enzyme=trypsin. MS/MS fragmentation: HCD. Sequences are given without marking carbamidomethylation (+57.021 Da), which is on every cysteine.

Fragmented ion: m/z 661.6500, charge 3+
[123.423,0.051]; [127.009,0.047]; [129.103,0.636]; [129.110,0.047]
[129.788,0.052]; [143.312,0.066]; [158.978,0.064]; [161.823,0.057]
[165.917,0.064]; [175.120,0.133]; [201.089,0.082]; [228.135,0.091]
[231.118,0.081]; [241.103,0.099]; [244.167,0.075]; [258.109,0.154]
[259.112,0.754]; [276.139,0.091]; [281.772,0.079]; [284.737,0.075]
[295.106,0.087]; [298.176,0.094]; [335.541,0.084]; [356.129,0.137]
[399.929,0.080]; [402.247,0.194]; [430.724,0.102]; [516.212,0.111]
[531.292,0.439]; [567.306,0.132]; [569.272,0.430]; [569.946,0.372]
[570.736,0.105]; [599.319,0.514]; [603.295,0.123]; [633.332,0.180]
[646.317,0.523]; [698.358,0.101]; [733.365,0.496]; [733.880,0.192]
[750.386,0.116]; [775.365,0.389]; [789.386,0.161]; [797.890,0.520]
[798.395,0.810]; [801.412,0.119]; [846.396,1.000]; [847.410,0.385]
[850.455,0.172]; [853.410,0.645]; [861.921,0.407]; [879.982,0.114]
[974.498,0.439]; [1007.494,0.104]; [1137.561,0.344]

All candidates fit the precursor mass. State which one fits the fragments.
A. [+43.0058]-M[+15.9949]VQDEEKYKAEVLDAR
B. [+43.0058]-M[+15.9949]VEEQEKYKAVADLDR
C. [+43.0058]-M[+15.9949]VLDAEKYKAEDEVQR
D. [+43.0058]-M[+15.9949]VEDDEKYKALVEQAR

[+43.0058]-M[+15.9949]VLDAEKYKAEDEVQR, option C. b and y ions with a match: 2 for A, 3 for B, 12 for C and 2 for D.

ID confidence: high, 90%
Assignments:
846.396  b7+
646.317  y5+
733.365  y12++
974.498  y8+
531.292  y4+
569.272  y9++
775.365  y6+
847.410  y14++
1137.561  b9+
402.247  y3+
633.332  y10++
175.120  y1+